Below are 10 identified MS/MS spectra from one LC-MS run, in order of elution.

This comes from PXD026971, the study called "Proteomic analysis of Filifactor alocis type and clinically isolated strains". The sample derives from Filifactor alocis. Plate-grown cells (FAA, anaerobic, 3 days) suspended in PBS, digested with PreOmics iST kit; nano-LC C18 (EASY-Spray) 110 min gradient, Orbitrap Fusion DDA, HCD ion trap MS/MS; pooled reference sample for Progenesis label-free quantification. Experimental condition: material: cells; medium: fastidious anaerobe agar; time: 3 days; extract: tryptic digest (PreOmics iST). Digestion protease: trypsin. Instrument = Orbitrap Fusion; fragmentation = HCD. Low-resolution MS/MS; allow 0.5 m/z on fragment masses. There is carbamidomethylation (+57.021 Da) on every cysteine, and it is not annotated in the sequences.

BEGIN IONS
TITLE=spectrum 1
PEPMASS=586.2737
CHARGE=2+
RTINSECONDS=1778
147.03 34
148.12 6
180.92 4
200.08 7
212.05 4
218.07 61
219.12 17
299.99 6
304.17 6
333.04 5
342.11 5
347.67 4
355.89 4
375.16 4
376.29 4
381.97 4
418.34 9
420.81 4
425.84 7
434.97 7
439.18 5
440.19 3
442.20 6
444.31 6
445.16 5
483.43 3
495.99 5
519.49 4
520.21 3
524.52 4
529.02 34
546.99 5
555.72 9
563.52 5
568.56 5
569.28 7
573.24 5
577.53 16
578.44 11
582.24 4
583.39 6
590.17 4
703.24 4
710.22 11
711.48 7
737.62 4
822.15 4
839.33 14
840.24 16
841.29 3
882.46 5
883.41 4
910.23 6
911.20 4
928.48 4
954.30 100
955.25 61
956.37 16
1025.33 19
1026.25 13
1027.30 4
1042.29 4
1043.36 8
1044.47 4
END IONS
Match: DRYFQEDAK, probability 99%
Modified residues: none | Calculated monoisotopic mass: 1170.5306 Da | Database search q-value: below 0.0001 | Order taken from the database: R2-F4
Annotation: 147.03 -> y1 | 200.08 -> y2-18 | 218.07 -> y2 | 333.04 -> y3 | 529.02 -> y8^2 | 573.24 -> y5-17 | 582.24 -> b4 | 590.17 -> y5 | 710.22 -> b5 | 839.33 -> b6 | 954.30 -> b7 | 955.25 -> b7 M+1 | 1025.33 -> b8 | 1026.25 -> b8 M+1

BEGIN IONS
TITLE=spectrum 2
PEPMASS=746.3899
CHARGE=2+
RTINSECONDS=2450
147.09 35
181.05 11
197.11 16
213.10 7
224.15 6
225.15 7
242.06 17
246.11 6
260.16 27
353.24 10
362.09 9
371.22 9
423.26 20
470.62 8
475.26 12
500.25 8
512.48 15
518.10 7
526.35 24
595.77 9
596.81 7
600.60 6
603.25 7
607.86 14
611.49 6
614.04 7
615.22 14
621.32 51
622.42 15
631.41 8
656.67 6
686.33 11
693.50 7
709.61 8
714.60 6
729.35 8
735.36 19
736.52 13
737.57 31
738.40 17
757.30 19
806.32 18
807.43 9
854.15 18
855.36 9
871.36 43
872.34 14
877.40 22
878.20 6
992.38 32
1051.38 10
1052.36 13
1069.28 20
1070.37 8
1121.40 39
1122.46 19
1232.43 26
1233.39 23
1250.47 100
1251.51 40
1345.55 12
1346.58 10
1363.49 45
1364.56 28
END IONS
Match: KIEEDAANPTYLK, probability 99%
Modified residues: none | Calculated monoisotopic mass: 1490.7617 Da | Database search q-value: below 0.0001 | Order taken from the database: P9-T10
Annotation: 147.09 -> y1 | 224.15 -> b2-18 | 225.15 -> b2-17 | 242.06 -> b2 | 260.16 -> y2 | 353.24 -> b3-18 | 371.22 -> b3 | 423.26 -> y3 | 500.25 -> b4 | 603.25 -> y5-18 | 615.22 -> b5 | 621.32 -> y5 | 622.42 -> y5 M+1 | 686.33 -> b6 | 729.35 -> a7 | 735.36 -> y6 | 737.57 -> prec-18^2 | 757.30 -> b7 | 806.32 -> y7 | 807.43 -> y7 M+1 | 871.36 -> b8 | 872.34 -> b8 M+1 | 877.40 -> y8 | 992.38 -> y9 | 1051.38 -> b10-18 | 1052.36 -> b10-17 | 1069.28 -> b10 | 1070.37 -> b10 M+1 | 1121.40 -> y10 | 1122.46 -> y10 M+1 | 1232.43 -> b11 | 1233.39 -> b11 M+1 | 1250.47 -> y11 | 1251.51 -> y11 M+1 | 1345.55 -> b12 | 1363.49 -> y12 | 1364.56 -> y12 M+1

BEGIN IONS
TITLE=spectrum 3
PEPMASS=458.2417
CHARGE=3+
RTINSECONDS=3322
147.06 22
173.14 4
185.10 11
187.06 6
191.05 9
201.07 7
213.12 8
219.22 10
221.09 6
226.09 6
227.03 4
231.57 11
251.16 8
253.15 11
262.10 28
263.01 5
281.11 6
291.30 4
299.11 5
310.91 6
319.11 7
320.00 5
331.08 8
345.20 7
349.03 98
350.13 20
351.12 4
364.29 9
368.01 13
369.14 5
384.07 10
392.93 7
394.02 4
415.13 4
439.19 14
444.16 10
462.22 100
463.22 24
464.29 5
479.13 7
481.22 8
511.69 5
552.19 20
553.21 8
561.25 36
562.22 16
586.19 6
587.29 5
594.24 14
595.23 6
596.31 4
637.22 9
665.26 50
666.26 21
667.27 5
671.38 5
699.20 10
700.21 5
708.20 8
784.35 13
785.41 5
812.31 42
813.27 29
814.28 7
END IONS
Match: ILHDDAFVISDK, probability 99%
Modified residues: none | Calculated monoisotopic mass: 1371.7034 Da | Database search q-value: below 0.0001 | Order taken from the database: I1-H3
Annotation: 147.06 -> y1 | 262.10 -> y2 | 281.11 -> y5^2 | 331.08 -> y3-18 | 349.03 -> y3 | 350.13 -> y3 M+1 | 364.29 -> b3 | 444.16 -> y4-18 | 462.22 -> y4 | 463.22 -> y4 M+1 | 479.13 -> b4 | 561.25 -> y5 | 562.22 -> y5 M+1 | 594.24 -> b5 | 595.23 -> b5 M+1 | 665.26 -> b6 | 666.26 -> b6 M+1 | 812.31 -> b7

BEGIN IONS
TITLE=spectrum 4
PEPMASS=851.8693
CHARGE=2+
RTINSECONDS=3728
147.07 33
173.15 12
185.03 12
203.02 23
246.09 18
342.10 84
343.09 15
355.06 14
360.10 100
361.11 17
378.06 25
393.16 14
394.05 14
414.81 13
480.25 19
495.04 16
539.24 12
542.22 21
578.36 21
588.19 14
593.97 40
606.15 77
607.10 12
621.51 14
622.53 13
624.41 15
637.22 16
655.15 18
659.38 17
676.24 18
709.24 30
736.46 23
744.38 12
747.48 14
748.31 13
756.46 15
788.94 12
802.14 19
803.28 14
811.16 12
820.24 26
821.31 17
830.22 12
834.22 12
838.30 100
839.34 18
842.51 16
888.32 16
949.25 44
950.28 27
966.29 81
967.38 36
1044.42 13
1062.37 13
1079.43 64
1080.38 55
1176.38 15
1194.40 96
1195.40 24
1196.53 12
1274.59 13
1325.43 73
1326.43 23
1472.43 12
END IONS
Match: ETM(+15.99)MDLQEDNSFVK, probability 99%
Modified residues: oxidation on M3 | Calculated monoisotopic mass: 1701.7226 Da | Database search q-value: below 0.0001 | Order taken from the database: E1-T2
Annotation: 147.07 -> y1 | 203.02 -> a2 | 246.09 -> y2 | 360.10 -> b3-18 | 361.11 -> b3-18 M+1 | 378.06 -> b3 | 393.16 -> y3 | 480.25 -> y4 | 593.97 -> y5 | 606.15 -> b5-18 | 607.10 -> b5-18 M+1 | 709.24 -> y6 | 820.24 -> y7-18 | 821.31 -> y7-18 M+1 | 838.30 -> y7 | 839.34 -> y7 M+1 | 966.29 -> y8 | 967.38 -> y8 M+1 | 1062.37 -> y9-17 | 1079.43 -> y9 | 1080.38 -> y9 M+1 | 1176.38 -> y10-18 | 1194.40 -> y10 | 1195.40 -> y10 M+1 | 1325.43 -> y11 | 1326.43 -> y11 M+1 | 1472.43 -> y12

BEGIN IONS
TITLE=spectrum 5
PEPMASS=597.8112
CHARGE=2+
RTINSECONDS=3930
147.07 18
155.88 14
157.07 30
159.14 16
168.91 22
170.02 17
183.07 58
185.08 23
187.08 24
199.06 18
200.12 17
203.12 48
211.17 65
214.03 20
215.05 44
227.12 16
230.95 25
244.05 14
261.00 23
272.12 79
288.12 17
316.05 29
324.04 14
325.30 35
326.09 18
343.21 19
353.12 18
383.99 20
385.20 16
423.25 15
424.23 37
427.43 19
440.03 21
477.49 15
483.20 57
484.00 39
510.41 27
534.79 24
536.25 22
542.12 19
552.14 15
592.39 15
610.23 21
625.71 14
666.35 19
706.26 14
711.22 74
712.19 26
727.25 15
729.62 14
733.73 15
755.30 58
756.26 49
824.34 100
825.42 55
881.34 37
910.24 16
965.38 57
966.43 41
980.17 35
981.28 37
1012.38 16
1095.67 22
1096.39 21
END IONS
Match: VDGVITWYNK, probability 99%
Modified residues: none | Calculated monoisotopic mass: 1193.6081 Da | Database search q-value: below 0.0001 | Order taken from the database: none
Annotation: 147.07 -> y1 | 159.14 -> imm. W | 187.08 -> a2 | 215.05 -> b2 | 244.05 -> a3 or y2-17 | 261.00 -> y2 | 272.12 -> b3 | 343.21 -> a4 | 353.12 -> b4-18 | 424.23 -> y3 | 610.23 -> y4 | 711.22 -> y5 | 712.19 -> y5 M+1 | 824.34 -> y6 | 825.42 -> y6 M+1 | 980.17 -> y8 | 1095.67 -> y9

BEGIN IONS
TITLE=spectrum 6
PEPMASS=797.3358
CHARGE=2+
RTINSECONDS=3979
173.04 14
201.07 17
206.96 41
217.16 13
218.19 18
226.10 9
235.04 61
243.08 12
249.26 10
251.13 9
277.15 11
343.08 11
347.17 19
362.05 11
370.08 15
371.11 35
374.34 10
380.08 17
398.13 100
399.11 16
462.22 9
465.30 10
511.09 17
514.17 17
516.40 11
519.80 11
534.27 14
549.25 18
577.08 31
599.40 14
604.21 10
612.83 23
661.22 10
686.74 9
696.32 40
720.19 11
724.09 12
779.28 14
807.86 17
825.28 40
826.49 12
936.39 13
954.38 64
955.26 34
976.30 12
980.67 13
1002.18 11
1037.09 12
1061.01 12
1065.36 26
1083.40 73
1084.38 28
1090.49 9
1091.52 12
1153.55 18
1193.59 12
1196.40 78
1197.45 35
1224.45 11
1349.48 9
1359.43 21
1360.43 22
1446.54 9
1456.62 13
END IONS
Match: M(+15.99)SYLEEEFSDEAK, probability 99%
Modified residues: oxidation on M1 | Calculated monoisotopic mass: 1592.6552 Da | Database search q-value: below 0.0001 | Order taken from the database: A12-K13
Annotation: 201.07 -> y2-17 | 206.96 -> a2 | 218.19 -> y2 | 235.04 -> b2 | 347.17 -> y3 | 370.08 -> a3 | 380.08 -> b3-18 | 398.13 -> b3 | 399.11 -> b3 M+1 | 462.22 -> y4 | 511.09 -> b4 | 549.25 -> y5 | 696.32 -> y6 | 825.28 -> y7 | 936.39 -> y8-18 | 954.38 -> y8 | 955.26 -> y8 M+1 | 1065.36 -> y9-18 | 1083.40 -> y9 | 1084.38 -> y9 M+1 | 1196.40 -> y10 | 1197.45 -> y10 M+1 | 1359.43 -> y11 or b11-17 | 1446.54 -> y12

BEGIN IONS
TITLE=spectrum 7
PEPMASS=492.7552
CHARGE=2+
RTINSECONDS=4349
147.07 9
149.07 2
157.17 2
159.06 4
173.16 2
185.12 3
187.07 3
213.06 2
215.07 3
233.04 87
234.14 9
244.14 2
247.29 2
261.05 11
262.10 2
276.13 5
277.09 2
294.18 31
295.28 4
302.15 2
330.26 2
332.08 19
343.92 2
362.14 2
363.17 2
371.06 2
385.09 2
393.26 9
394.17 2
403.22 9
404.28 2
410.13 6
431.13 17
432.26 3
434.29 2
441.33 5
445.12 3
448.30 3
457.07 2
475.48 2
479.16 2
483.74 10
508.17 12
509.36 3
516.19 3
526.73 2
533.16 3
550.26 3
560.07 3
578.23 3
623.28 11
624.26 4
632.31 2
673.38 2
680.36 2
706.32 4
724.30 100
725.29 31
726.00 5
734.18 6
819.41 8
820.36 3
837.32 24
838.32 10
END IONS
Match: FLTDDVFK, probability 99%
Modified residues: none | Calculated monoisotopic mass: 983.4964 Da | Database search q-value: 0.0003 | Order taken from the database: none
Annotation: 147.07 -> y1 | 233.04 -> a2 | 261.05 -> b2 | 276.13 -> y2-18 | 294.18 -> y2 | 362.14 -> b3 | 393.26 -> y3 | 394.17 -> y3 M+1 | 483.74 -> prec-18^2 | 508.17 -> y4 | 509.36 -> y4 M+1 | 623.28 -> y5 | 624.26 -> y5 M+1 | 706.32 -> y6-18 | 724.30 -> y6 | 725.29 -> y6 M+1 | 819.41 -> y7-18 | 837.32 -> y7

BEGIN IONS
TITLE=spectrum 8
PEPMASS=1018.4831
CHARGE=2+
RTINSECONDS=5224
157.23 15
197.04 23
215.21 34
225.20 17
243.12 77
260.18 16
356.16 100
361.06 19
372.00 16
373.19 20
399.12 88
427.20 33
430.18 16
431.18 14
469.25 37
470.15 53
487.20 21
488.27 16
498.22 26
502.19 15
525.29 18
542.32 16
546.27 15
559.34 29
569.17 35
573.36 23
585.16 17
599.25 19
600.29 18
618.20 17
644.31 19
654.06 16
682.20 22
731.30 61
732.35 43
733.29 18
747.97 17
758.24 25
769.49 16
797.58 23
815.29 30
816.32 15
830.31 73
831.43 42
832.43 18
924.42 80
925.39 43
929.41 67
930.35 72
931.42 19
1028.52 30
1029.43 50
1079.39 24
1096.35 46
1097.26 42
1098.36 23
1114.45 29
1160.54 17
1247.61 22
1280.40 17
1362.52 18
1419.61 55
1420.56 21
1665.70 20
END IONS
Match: EIEDMGDSMVVVGDEGIIK, probability 99%
Modified residues: none | Calculated monoisotopic mass: 2034.9490 Da | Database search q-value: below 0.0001 | Order taken from the database: E1-I2, G6-M9, I18-K19
Annotation: 215.21 -> a2 | 225.20 -> b2-18 | 243.12 -> b2 | 260.18 -> y2 | 372.00 -> b3 | 373.19 -> y3 | 430.18 -> y4 | 469.25 -> b4-18 | 487.20 -> b4 | 542.32 -> y5-17 | 559.34 -> y5 | 618.20 -> b5 | 731.30 -> y7 | 830.31 -> y8 | 831.43 -> y8 M+1 | 929.41 -> y9 | 1028.52 -> y10 | 1079.39 -> a10 | 1362.52 -> b13

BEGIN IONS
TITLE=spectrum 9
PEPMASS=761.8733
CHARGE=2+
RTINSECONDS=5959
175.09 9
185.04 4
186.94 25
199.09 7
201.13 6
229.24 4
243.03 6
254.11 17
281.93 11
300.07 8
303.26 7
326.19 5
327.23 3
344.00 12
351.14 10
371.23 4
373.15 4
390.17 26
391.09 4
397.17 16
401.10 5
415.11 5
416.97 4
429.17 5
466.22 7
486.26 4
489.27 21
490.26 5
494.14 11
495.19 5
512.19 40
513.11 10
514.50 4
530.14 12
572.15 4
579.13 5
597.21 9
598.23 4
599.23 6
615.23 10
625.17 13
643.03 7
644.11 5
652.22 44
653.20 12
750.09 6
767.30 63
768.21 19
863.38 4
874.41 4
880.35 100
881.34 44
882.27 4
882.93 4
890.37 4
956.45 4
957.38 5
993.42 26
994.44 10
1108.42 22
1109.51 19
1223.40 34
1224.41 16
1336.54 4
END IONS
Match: EGLDDILDYVSQR, probability 99%
Modified residues: none | Calculated monoisotopic mass: 1521.7311 Da | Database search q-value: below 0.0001 | Order taken from the database: E1-G2, S11-Q12
Annotation: 175.09 -> y1 | 186.94 -> b2 | 281.93 -> b3-18 | 300.07 -> b3 | 373.15 -> y3-17 | 390.17 -> y3 | 391.09 -> y3 M+1 | 397.17 -> b4-18 | 415.11 -> b4 | 489.27 -> y4 | 490.26 -> y4 M+1 | 512.19 -> b5-18 | 513.11 -> b5-18 M+1 | 530.14 -> b5 | 615.23 -> a6 | 625.17 -> b6-18 | 652.22 -> y5 | 653.20 -> y5 M+1 | 767.30 -> y6 | 768.21 -> y6 M+1 | 863.38 -> y7-17 | 880.35 -> y7 | 881.34 -> y7 M+1 | 993.42 -> y8 | 994.44 -> y8 M+1 | 1108.42 -> y9 | 1109.51 -> y9 M+1 | 1223.40 -> y10 | 1224.41 -> y10 M+1 | 1336.54 -> y11

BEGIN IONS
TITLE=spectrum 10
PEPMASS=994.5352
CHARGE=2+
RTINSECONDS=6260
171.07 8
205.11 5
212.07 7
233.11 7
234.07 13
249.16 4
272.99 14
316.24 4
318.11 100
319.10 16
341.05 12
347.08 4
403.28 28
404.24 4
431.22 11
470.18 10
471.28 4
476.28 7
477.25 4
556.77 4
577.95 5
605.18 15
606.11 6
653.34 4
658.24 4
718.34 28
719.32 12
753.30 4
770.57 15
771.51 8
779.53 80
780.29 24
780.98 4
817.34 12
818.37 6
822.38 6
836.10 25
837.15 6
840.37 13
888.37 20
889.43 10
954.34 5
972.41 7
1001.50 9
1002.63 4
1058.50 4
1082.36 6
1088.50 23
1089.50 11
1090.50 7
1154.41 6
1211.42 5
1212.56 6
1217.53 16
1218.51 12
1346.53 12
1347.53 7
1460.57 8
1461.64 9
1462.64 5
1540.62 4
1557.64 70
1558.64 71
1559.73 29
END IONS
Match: LGFLPNEESLAVLEEISK, probability 99%
Modified residues: none | Calculated monoisotopic mass: 1987.0514 Da | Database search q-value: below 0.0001 | Order taken from the database: L1-G2, S17-K18
Annotation: 171.07 -> b2 | 234.07 -> y2 | 318.11 -> b3 | 347.08 -> y3 | 403.28 -> a4 | 431.22 -> b4 | 476.28 -> y4 | 605.18 -> y5 | 606.11 -> y5 M+1 | 718.34 -> y6 | 719.32 -> y6 M+1 | 753.30 -> b7-18 | 779.53 -> y14^2 | 817.34 -> y7 | 818.37 -> y7 M+1 | 836.10 -> y15^2 | 888.37 -> y8 | 889.43 -> y8 M+1 | 1001.50 -> y9 | 1002.63 -> y9 M+1 | 1082.36 -> b10-18 | 1088.50 -> y10 | 1089.50 -> y10 M+1 | 1154.41 -> b11-17 | 1217.53 -> y11 | 1218.51 -> y11 M+1 | 1346.53 -> y12 | 1347.53 -> y12 M+1 | 1460.57 -> y13 | 1461.64 -> y13 M+1 | 1540.62 -> y14-17 | 1557.64 -> y14 | 1558.64 -> y14 M+1